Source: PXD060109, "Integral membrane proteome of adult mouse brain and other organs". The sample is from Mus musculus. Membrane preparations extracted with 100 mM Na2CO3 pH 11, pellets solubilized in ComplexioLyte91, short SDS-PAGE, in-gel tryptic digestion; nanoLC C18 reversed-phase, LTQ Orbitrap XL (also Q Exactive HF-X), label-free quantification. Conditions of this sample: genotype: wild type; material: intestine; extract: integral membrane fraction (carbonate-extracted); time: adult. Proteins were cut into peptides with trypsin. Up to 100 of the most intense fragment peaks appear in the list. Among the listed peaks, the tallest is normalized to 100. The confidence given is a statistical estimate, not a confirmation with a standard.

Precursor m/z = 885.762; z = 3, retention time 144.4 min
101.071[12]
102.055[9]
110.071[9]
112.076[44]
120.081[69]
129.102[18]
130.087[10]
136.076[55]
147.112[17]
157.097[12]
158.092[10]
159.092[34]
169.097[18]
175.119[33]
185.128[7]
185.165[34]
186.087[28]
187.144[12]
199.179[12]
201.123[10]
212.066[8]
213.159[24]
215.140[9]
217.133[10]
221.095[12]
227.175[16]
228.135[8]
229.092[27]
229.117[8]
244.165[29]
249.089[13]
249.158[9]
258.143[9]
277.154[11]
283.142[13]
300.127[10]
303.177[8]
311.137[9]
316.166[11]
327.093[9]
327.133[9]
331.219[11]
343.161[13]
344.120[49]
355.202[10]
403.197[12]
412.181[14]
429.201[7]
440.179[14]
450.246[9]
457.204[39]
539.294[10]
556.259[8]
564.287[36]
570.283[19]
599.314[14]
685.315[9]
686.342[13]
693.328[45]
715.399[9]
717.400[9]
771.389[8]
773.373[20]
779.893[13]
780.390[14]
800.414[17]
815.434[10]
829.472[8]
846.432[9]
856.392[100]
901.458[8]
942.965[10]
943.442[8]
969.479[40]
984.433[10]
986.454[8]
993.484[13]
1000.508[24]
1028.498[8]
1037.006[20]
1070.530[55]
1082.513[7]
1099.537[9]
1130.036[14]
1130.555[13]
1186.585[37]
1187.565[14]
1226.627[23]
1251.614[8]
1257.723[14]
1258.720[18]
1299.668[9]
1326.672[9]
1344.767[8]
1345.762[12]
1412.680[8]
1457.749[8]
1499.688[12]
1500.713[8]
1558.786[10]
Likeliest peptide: NNDLILYYFSDAK[Formyl]TLYENFQR
Probability: 90%
Calculated mass: 2654.2653 Da
Share of listed intensity explained: 40%
Backbone bonds with an ion: 14 of 20
Species: Mus musculus
Stretches of unproven order: L6-Y7, Y8-S10, D11-K13
What each peak is: y6 = 856.39 | immonium F = 120.08 | immonium Y = 136.08 | y8 = 1070.53 | b3 = 344.12 | y5 = 693.33 | y7 = 969.48 | b4 = 457.20 | y4 = 564.29 | y1 = 175.12 | b2 = 229.09 | b5 = 570.28 | b4-NH3 = 440.18 | NDL internal = 343.16 | immonium Q = 101.07 | y1-NH3 = 158.09 | immonium E = 102.06 | y3 = 450.25 | b7 = 846.43 | b3-NH3 = 327.09 | y11 = 1412.68 | b2-NH3 = 212.07 | y2 = 303.18 | y18^3 = 771.39